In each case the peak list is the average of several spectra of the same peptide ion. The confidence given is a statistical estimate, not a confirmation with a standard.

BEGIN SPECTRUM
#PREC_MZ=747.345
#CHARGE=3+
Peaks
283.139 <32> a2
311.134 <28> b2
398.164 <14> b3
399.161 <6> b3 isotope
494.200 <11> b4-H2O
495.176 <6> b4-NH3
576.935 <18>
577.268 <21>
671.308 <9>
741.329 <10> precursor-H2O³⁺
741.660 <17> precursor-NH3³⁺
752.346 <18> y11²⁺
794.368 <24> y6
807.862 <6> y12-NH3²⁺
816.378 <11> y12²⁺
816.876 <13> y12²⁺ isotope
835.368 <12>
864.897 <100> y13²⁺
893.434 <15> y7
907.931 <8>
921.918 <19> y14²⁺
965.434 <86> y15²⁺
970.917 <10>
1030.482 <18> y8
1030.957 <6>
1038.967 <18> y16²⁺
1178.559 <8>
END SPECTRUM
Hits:
#1 YFSNPQYYFHVNDQYVR, probability 99%
Modified residues: none
Formula: C106H138N26O29
Calculated mass: 2239.0123 Da
Intensity explained: 83%

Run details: Organism(s): Zea mays. Ions fragmented via CID.